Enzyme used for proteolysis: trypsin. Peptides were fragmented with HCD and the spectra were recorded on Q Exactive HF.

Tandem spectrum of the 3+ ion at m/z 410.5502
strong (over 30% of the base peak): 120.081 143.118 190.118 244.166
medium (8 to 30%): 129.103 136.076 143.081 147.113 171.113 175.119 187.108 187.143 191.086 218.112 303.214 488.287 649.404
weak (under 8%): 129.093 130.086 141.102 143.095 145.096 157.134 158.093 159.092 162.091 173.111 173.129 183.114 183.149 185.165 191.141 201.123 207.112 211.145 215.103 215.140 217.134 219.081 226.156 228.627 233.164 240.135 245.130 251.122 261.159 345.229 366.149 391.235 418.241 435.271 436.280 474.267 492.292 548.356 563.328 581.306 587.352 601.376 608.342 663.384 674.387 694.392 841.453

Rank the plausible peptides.
GLSMFIYDKR (99%)

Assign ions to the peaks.
120.08 -> imm F | 136.08 -> imm Y | 143.12 -> a2 | 158.09 -> y1-NH3 | 171.11 -> b2 | 173.13 -> internal LS-CO | 175.12 -> y1 | 183.11 -> internal LS-H2O | 191.09 -> internal SM-CO | 201.12 -> internal LS | 219.08 -> internal SM | 233.16 -> internal FI-CO | 240.14 -> b3-H2O | 261.16 -> internal FI | 303.21 -> y2 | 366.15 -> internal SMF | 418.24 -> y3 | 581.31 -> y4 | 694.39 -> y5 | 841.45 -> y6

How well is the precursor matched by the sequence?
We calculate m/z 410.5498, so the error is +1.1 ppm.

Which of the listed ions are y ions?
y1, y2, y3, y4, y5 and y6.

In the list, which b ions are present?
b2.